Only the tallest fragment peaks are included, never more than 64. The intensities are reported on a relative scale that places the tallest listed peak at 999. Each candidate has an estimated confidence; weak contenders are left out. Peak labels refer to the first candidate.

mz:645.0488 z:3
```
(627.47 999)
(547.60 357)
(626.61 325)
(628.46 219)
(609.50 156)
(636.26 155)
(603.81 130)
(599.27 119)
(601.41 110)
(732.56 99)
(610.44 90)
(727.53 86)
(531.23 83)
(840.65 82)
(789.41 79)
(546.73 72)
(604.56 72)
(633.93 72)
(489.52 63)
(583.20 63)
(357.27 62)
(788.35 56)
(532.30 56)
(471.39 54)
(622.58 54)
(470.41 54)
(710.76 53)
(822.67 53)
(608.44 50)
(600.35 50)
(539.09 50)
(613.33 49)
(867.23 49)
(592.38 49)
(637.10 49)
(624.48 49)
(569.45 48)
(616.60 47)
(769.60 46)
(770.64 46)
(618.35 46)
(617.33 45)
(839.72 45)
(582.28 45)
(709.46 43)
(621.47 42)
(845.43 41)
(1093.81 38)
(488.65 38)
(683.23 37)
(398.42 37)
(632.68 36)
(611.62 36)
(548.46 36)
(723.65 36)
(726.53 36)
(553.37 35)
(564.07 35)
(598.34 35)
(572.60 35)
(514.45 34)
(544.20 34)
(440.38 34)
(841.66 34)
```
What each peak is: y4 at 470.41 | b5 at 514.45 | y10++ at 547.60 | b6-H2O at 553.37 | y5 at 569.45 | y11++ at 603.81 | b8-H2O at 709.46 | b8 at 727.53 | b15++ at 732.56 | y7 at 769.60 | b9 at 840.65 | b9 isotope at 841.66 | y17++ at 867.23 | y10 at 1093.81
Top hit: VTIAQ[Deamidated]GGVLPNIQ[Deamidated]AVLLPK - 80%; VTIAQ[Deamidated]GGVLPN[Deamidated]IQAVLLPK - 15%
Too few site-determining ions to place the modification firmly.
Measured neutral mass: 1932.125 Da

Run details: Organism of origin: Homo sapiens. Recorded for this sample: strain: HEK293T; material: cells; treatment: bait: MALAT1-targeting guide RNA; method: CARPID proximity labelling, LC-MS/MS. Cleavage enzyme: trypsin. Fragment tolerance: 0.5 m/z.